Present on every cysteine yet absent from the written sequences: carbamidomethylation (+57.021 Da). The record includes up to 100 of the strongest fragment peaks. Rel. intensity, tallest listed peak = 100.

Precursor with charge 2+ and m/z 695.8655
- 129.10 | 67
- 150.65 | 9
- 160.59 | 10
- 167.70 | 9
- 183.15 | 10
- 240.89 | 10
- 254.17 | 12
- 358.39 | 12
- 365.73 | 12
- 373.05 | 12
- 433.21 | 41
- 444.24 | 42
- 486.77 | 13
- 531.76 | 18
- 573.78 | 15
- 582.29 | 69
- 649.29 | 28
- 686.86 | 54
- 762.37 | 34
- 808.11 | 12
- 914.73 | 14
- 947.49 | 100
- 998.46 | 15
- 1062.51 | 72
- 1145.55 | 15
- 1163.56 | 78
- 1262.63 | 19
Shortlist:
1. KVTN[Deamidated]GKLTDNSGR - 99%
Modified residues: deamidation on N4 | Theoretical neutral mass: 1389.7212 Da | Backbone bonds with an ion: 7 of 12 | Source protein: Hypothetical lipoprotein (Fjoh_0263, A5FNB9) | Taxon: Flavobacterium johnsoniae
Peak labels:
433.21  y4+
649.29  y6+
762.37  y7+
947.49  y9+
1062.51  y10+
531.76  y10++
1163.56  y11+
582.29  y11++
1262.63  y12+
444.24  b4+
1145.55  y11-H2O+
573.78  y11-NH3++
686.86  parent-H2O++

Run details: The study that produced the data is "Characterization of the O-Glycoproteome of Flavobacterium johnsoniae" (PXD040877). Sample species: Flavobacterium johnsoniae UW101. Conditions of this sample: strain: UW101; extract: SDS-PAGE gel bands, trypsin digest. The proteins underwent trypsin digestion. The mass spectrometer was Orbitrap Fusion Lumos.